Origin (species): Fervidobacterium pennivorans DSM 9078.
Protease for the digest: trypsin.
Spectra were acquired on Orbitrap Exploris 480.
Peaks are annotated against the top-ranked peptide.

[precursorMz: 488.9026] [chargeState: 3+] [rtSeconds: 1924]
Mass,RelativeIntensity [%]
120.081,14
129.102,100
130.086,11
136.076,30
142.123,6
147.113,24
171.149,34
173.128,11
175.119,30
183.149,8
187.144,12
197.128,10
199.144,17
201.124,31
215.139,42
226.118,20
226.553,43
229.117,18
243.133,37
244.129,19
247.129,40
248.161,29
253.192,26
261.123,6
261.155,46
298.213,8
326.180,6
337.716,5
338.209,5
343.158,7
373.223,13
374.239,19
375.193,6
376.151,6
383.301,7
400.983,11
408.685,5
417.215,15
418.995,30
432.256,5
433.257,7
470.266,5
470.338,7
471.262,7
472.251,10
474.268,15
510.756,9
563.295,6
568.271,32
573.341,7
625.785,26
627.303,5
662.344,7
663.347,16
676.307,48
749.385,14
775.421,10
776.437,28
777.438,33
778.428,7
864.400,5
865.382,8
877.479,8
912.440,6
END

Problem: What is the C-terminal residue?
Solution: Residue: arginine (R).

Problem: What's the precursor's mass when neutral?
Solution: 1463.686 Da, which is the difference m/z − 1.00728 multiplied by 3.

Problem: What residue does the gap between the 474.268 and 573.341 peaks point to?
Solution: The peaks are 99.073 apart, matching valine (V) with residue mass 99.068.

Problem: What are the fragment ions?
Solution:
676.307 y(11)++
215.139 b(2)
568.271 y(9)++
175.119 y(1)
625.785 y(10)++
474.268 y(4)
187.144 a(2)
197.128 b(2)-H2O
510.756 y(8)++
573.341 y(5)
864.400 y(7)

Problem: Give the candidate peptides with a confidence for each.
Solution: ITDDRC[Carbamidomethyl]MVEVAR
ID confidence: firm

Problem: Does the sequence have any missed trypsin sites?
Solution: It contains 1, located after R5.

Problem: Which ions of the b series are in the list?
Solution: b2.

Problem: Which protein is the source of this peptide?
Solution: NADH:ubiquinone oxidoreductase, NADH-binding (51 kD) subunit (Ferpe_0861, H9UBT2), residues 470 to 481.